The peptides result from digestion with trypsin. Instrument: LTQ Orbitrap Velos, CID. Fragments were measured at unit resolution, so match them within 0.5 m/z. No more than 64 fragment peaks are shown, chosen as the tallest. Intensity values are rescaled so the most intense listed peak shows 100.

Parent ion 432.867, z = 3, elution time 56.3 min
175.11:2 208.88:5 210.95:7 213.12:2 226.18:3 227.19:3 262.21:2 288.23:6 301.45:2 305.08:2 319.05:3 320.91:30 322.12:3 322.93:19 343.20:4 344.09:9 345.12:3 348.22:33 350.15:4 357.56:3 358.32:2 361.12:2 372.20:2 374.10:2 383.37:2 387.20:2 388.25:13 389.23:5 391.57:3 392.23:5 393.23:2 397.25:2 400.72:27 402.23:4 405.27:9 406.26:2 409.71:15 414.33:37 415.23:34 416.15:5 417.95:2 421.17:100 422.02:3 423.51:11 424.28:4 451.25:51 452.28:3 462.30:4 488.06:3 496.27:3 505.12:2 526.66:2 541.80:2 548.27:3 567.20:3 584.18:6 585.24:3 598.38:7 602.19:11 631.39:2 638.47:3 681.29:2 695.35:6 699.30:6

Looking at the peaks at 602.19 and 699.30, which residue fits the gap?
Spacing 97.11 -> proline (P), residue mass 97.05.

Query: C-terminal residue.
Arginine [R].

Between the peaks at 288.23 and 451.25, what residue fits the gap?
For a gap of 163.02, the match is tyrosine (Y), with residue mass 163.06.

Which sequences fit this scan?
{"EDENNPFYLR": 0.99}

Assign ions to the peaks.
288.23	y2
451.25	y3
598.38	y4
695.35	y5
348.22	y5^2
405.27	y6^2
462.30	y7^2
602.19	b5
699.30	b6
350.15	b6^2
423.51	b7^2
681.29	b6-18
452.28	y3 13C

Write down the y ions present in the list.
y2, y3, y4, y5, y6 and y7.